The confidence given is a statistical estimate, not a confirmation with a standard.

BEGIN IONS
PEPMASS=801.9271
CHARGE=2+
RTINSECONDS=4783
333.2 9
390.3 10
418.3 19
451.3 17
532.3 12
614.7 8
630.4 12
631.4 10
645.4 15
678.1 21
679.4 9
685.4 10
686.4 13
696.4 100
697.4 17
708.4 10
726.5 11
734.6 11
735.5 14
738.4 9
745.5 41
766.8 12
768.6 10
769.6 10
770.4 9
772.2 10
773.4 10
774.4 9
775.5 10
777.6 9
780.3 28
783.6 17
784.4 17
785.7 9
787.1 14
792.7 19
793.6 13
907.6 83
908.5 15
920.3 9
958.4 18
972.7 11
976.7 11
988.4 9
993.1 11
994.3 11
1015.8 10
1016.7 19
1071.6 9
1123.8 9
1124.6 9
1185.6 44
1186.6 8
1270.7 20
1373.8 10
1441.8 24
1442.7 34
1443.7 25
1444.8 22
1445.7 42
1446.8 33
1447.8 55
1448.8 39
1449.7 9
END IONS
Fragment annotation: y6 (696.4); b5 (907.6); y10 (1185.6); b8 (1270.7); b1 (418.3); y8 (958.4); y6 13C (697.4); b3 (645.4); b5 13C (908.5); b2 (532.3); a1 (390.3); b4-NH3 (775.5); b7-NH3 (1124.6); y9 (1071.6); y3 (333.2); y10 13C (1186.6)
Peptide candidates:
#1 (tmtpro)-INLFDSFEASR (99%)
Modifications: a TMTpro tag on the N-terminus
Chemical formula: C66[13C]7H112N16[15N]2O22
Monoisotopic mass: 1601.8374 Da
Share of listed intensity explained: 34%
From protein: Glutamate receptor ionotropic, kainate 1 (GRIK1, P39086)
Protein positions: 84-94

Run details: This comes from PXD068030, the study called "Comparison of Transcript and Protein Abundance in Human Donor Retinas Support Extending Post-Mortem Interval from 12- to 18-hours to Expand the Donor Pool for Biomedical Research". The biological material was derived from Homo sapiens. Conditions of this sample: material: retina (macular punch inferior to fovea); mixed in multiplex: post-mortem interval 12 h and 18 h, 7 donors; fraction: high pH fraction 30% acetonitrile. Proteins were digested with trypsin. Spectra from Orbitrap Eclipse, fragmentation method CID. MS2 resolution: low (0.5 m/z tolerance).